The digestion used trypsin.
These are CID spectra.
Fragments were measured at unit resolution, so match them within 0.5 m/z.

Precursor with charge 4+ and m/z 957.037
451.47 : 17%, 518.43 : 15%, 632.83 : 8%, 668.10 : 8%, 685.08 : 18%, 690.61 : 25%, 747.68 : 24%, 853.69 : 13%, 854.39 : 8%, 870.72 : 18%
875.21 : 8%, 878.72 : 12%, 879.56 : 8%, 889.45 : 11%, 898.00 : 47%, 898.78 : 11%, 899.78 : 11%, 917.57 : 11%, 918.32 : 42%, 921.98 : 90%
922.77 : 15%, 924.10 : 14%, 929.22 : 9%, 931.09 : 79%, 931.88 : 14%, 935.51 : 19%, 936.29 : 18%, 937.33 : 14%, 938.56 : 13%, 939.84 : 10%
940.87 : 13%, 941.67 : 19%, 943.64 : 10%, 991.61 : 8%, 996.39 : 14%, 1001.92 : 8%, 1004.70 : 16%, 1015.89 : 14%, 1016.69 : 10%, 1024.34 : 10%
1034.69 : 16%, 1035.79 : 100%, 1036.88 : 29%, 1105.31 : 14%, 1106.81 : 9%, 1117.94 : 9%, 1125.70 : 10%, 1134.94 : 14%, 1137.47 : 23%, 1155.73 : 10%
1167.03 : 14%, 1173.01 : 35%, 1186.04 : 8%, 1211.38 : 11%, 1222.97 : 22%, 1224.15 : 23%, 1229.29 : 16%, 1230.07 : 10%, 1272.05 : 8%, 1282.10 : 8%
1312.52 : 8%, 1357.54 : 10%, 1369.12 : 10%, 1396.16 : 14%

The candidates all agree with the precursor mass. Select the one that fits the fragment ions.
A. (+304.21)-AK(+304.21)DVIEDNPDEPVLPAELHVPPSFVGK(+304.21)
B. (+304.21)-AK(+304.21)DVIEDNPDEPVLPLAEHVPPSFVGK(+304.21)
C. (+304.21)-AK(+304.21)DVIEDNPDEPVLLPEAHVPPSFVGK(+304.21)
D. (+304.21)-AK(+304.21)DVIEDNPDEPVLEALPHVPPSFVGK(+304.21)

The answer is D. Ion types: b and y; matched: 24 for A, 24 for B, 24 for C and 29 for D.

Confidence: secure
Peak labels:
* 451.47 = y1
* 1035.79 = y7
* 1134.94 = y8
* 1272.05 = y9
* 1369.12 = y10
* 685.08 = y10++
* 996.39 = y16++
* 1167.03 = y19++
* 1224.15 = y20++
* 935.51 = y23+++
* 690.61 = b7++
* 747.68 = b8++
* 853.69 = b10++
* 918.32 = b11++
* 1137.47 = b15++
* 1173.01 = b16++
* 1229.29 = b17++
* 1396.16 = b20++
* 931.09 = b20+++
* 1004.70 = b4-H2O
* 1036.88 = y7 M+1